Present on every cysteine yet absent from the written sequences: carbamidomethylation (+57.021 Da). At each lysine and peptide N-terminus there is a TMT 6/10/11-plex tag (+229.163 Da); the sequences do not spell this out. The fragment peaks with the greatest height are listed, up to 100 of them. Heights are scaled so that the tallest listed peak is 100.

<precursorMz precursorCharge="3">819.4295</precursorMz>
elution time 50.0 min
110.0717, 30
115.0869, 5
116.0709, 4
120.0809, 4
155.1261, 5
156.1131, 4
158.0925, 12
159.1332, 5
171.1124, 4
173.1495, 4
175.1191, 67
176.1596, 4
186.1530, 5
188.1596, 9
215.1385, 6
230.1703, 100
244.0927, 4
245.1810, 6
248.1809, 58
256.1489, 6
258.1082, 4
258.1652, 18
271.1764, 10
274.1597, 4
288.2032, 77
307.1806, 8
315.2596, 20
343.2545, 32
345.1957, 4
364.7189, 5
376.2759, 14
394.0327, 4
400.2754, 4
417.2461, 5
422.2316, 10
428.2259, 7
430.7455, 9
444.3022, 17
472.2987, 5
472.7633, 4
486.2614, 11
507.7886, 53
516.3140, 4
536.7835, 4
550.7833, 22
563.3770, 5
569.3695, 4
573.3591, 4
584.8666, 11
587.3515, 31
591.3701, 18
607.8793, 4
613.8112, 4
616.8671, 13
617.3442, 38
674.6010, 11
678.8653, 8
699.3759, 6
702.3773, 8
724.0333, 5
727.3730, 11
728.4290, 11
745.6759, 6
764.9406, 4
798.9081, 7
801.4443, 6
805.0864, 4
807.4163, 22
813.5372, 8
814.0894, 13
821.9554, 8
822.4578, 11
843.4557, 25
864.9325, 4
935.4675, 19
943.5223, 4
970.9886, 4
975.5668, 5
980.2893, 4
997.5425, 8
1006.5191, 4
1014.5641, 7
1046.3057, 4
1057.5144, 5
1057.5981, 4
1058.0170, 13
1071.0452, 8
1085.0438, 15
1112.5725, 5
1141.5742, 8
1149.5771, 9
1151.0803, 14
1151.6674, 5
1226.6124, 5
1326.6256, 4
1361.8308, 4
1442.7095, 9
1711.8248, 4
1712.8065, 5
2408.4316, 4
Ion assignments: y1 +R 175.1191 | y2 +L 288.2032 | y3 +E 417.2461 | y4 +V 516.3140 | y5 +A 587.3515 | y6 +D 702.3773 | y7 +V 801.4443 | y9 +GR 1014.5641 | y9(2+) 507.7886 | y12(2+) +IND 678.8653 | y14(2+) +QE 807.4163 | y15(2+) +D 864.9325 | y18(2+) +TFH 1057.5144 | b1 +I 343.2545 | b2 +T 444.3022 | b3 +F 591.3701 | b4 +H 728.4290 | b4(2+) 364.7189 | b5 +D 843.4557 | b5(2+) 422.2316 | b6(2+) +Q 486.2614 | b7(2+) +E 550.7833 | b10 +IND 1442.7095 | b14(2+) 935.4675 | b15(2+) +A 970.9886 | b17(2+) +VE 1085.0438 | y1-NH3 158.0925 | y2-NH3 271.1764 | y9-NH3 997.5425 | y10-NH3 1112.5725 | y11-NH3 1226.6124 | y11-NH3(2+) 613.8112 | y14-NH3(2+) 798.9081 | y15-NH3 1711.8248 | b3-H2O 573.3591 | a1 315.2596 | a3 563.3770 | internal AV 171.1124 | internal DQ 244.0927 | internal QE 258.1082 | internal DGRV 428.2259 | imm H 110.0717 | imm F 120.0809 | whole tag 230.1703 | y18(2+) 13C 1058.0170
Candidate peptides:
- ITFHDQEINDGRVDAVELR: 99%
Modifications: only the fixed ones | Chemical formula: C103[13C]4H171N30[15N]O35 | Calculated monoisotopic mass: 2455.2658 Da | Precursor error: +0.3 ppm | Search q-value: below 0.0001 | Observed mass: 2455.267 Da | Residues the ladder does not order: I8-D10, G11-R12

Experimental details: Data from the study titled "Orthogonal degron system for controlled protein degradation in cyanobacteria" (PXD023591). Organism: Synechococcus elongatus PCC 7942 = FACHB-805. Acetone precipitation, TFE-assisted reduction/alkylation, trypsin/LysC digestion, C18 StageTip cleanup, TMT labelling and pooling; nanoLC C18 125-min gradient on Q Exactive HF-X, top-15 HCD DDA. Sample conditions: strain: PCC 7942; method: TMT labelling, nanoLC-MS/MS Q Exactive HF-X, HCD DDA; mixed conditions: uninduced, 2 h induced, 4 h induced degron system (3 replicates each). Digestion protease: trypsin.